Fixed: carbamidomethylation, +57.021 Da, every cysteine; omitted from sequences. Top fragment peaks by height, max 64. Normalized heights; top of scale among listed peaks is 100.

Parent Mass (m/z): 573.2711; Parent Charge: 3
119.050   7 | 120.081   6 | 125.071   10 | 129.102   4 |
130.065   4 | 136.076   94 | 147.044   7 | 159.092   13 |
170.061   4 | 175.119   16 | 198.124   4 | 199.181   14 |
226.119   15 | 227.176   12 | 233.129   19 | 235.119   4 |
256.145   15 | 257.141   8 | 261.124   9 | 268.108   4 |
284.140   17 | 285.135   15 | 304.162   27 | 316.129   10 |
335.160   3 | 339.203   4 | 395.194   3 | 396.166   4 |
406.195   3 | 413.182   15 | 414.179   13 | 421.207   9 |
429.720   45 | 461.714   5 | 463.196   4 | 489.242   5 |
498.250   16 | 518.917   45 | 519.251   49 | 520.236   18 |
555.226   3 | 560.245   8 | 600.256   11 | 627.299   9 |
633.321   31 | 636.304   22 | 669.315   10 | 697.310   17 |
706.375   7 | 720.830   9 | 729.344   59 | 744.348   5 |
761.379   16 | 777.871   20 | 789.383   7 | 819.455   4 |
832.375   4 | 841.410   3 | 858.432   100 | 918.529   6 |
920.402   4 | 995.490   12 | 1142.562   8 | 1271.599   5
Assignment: YPWEFHPQLSEER
Conf.: 99%
Chemical formula: C80H108N20O23; Mass error: +1.1 ppm; Intensity explained: 87%; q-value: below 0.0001; Taxon: Photorhabdus laumondii; Precursor neutral mass: 1716.791 Da; Order taken from the database: S10-E11
Ions assigned: y_1+ at 175.12; y_2+ at 304.16; y_4+ at 520.24; y_5+ at 633.32; y_6+ at 761.38; y_7+ at 858.43; y_7++ at 429.72; y_8+ at 995.49; y_8++ at 498.25; y_9+ at 1142.56; y_10+ at 1271.60; y_10++ at 636.30; y_11++ at 729.34; y_12++ at 777.87; y_12+++ at 518.92; b_2+ at 261.12; y_6-NH3+ at 744.35; y_7-NH3+ at 841.41; y_7-NH3++ at 421.21; y_8-H2O++ at 489.24; y_10-H2O++ at 627.30; y_11-NH3++ at 720.83; a_2+ at 233.13; internal PQ-CO at 198.12; internal PQ at 226.12; internal HP at 235.12; internal PW-CO at 256.15; internal FH-CO at 257.14; internal PW at 284.14; internal FH at 285.14; internal WE at 316.13; internal PQL at 339.20; internal EFH-H2O at 396.17; internal PWE at 413.18; internal EFH at 414.18; internal WEF at 463.20; internal PWEF at 560.25; internal WEFH at 600.26; internal PWEFH at 697.31; immonium F at 120.08; immonium Y at 136.08; immonium W at 159.09; y_12+++ isotope at 519.25

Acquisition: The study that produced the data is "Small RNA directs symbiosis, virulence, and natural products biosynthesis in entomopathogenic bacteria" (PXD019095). The sample material stems from Photorhabdus laumondii. Digestion was done with trypsin. Run on Q Exactive.